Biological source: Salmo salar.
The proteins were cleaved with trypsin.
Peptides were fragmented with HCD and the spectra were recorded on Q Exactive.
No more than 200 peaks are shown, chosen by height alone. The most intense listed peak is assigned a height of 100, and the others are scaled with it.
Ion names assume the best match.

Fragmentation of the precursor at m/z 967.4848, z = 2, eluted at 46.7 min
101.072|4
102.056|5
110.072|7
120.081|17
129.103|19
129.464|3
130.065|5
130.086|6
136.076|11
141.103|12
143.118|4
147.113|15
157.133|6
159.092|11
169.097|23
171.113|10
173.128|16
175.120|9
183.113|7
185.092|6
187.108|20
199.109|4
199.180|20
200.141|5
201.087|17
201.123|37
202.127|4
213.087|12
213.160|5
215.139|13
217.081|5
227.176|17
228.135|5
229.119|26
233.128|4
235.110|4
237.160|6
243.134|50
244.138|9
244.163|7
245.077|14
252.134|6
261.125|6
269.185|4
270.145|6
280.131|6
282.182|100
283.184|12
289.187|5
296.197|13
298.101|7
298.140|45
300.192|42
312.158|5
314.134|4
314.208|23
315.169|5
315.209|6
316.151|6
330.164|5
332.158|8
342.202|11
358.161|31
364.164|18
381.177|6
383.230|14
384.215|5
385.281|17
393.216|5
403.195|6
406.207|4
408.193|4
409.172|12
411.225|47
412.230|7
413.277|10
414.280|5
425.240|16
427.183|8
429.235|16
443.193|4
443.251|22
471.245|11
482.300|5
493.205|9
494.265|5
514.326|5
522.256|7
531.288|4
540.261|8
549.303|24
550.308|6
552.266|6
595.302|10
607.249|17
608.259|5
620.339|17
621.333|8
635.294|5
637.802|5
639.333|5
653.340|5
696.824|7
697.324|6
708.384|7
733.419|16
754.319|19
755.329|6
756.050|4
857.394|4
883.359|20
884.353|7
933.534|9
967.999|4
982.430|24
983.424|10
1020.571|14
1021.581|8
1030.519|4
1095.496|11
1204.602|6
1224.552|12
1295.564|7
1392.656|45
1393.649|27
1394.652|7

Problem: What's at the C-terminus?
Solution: K (lysine).

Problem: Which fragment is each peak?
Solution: 282.182: b3-H2O, 411.225: int. IEPA, 298.140: int. EPA, 1392.656: y12, 300.192: b3, 1393.649: y12 M+1, 982.430: y8, 314.208: int. SII, 169.097: b2-H2O, 443.251: int. SIIE, 883.359: y7, 187.108: b2, 754.319: y6, 129.103: y1-H2O, 364.164: y3, 385.281: a4, 120.081: immonium F, 607.249: y5, 147.113: y1, 296.197: int. SII-H2O, 1224.552: y10, 283.184: b3-H2O M+1, 342.202: int. EIV, 1095.496: y9, 471.245: int. EIVE, 413.277: b4, 493.205: y4, 427.183: int. EPAE, 1394.652: y12 M+2, 696.824: y12 2+, 412.230: int. IEPA M+1, 130.086: y1-NH3, 315.209: int. SII M+1, 697.324: y12 2+ M+1, 755.329: y6 M+1, 280.131: int. EPA-H2O, 102.056: immonium E, 414.280: b4 M+1, 639.333: int. PAEIVE

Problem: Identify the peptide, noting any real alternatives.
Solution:
#1 VSIIEPAEIVEFNEC(+57.02)GK, probability 99%

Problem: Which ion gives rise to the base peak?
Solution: m/z 282.182 is assigned as b3-H2O, that is, the first 3 residues (VSI), charge 1+ after loss of water.

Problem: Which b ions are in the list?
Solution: b2, b3 and b4.

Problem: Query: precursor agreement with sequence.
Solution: The expected m/z is 967.4824, making the error +2.5 ppm.

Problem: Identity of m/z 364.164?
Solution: m/z 364.164: y3, the last 3 residues (CGK), charge 1+.